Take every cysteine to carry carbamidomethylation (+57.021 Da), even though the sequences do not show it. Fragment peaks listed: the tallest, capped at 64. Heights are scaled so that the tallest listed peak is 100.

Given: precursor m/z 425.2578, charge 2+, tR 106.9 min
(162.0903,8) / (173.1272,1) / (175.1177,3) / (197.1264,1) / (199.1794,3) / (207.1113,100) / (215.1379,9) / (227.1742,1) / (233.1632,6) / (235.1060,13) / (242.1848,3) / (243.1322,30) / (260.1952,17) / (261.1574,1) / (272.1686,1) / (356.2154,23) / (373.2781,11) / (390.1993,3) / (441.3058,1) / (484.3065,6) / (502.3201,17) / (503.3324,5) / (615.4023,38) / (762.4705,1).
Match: SFIEILK (30%); alternatively SFLELLK (30%); alternatively SFLEIIK (30%)
The sequence fits with Ile and with Leu.
Observed mass: 848.501 Da
Interpreted peaks (best match): 199.1794 [int. IL-CO], 207.1113 [a2], 215.1379 [int. IE-CO], 227.1742 [int. IL], 233.1632 [int. FI-CO], 235.1060 [b2], 242.1848 [y2-H2O], 243.1322 [int. IE], 260.1952 [y2], 261.1574 [int. FI], 356.2154 [int. IEI], 373.2781 [y3], 390.1993 [int. FIE], 484.3065 [y4-H2O], 502.3201 [y4], 615.4023 [y5], 762.4705 [y6]

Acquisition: The protease here was trypsin. Which instrument? Q Exactive.